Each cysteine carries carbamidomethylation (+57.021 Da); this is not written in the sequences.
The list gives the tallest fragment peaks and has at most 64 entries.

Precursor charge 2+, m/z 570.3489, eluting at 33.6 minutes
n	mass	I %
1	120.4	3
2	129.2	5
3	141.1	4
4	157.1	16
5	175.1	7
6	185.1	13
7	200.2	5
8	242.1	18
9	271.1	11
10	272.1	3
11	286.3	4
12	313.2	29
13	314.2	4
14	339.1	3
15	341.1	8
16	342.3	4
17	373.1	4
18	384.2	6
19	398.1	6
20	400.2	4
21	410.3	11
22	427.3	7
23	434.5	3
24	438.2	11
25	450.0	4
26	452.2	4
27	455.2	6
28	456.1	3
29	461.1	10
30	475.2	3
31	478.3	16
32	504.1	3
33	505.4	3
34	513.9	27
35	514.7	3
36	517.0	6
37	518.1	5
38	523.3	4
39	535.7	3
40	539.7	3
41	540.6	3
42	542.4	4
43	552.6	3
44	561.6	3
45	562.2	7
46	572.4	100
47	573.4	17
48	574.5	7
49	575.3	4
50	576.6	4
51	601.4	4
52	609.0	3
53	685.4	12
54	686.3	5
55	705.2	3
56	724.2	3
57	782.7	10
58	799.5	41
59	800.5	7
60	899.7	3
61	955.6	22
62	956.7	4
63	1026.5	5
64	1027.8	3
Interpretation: IAGVNIPTAKR
Confidence: 99%
Molecular formula: C50H90N16O14
Precursor mass error: +0.9 ppm
Intensity explained: 67%
Backbone bonds with an ion: 8 of 10
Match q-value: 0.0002
Organism: Methylorubrum extorquens
Observed mass: 1138.683 Da
Fragment annotation:
572.4: y5
799.5: y7
313.2: a4
513.9: y10 2+
955.6: y9
242.1: b3
573.4: y5 M+1
478.3: y9 2+
157.1: a2 or y1-H2O
185.1: b2
685.4: y6
438.2: b5-NH3
341.1: b4
800.5: y7 M+1
175.1: y1
427.3: a5
455.2: b5
686.3: y6 M+1
1026.5: y10
956.7: y9 M+1
400.2: y7 2+
475.2: y4

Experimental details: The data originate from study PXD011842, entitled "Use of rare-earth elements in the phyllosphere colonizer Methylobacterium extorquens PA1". The sample material stems from Methylorubrum extorquens PA1. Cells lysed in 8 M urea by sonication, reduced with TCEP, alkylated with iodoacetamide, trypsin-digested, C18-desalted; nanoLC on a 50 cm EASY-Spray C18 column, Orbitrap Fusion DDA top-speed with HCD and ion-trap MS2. Enzyme used for proteolysis: trypsin. Mass spectrometer: Orbitrap Fusion. Fragmentation method: HCD. Fragment tolerance: 0.5 m/z.